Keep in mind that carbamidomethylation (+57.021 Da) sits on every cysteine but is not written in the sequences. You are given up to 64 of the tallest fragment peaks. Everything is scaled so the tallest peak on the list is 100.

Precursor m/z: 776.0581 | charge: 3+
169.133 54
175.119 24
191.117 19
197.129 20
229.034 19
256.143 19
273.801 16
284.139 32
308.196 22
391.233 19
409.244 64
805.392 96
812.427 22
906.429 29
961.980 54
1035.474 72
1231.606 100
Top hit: FAGGAPPITPWPVETPLSMSDR
Match confidence: fairly high, 90%
Could also be: none
Theoretical neutral mass: 2325.1464 Da
Explained intensity: 92%
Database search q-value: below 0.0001
From protein: Membrane-bound lytic murein transglycosylase B (CCNA_03431, A0A0H3CBK3)
Protein positions: 352-373
Taxon: Caulobacter vibrioides
Explained peaks:
  169.13 internal PV-CO
  175.12 y(1)
  191.12 a(2)
  197.13 internal PV
  256.14 internal PW-CO
  284.14 internal PW
  308.20 internal PPI
  409.24 internal PPIT
  805.39 y(7)
  812.43 b(9)
  906.43 y(8)
  961.98 y(17)++
  1035.47 y(9)
  1231.61 y(11)

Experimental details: The biological material was derived from Caulobacter vibrioides. The sample: strain: NA1000 derivative; material: cells; extract: anti-FLAG co-immunoprecipitation after formaldehyde crosslinking. Protease used: trypsin. Instrument = Q Exactive Plus; fragmentation = HCD.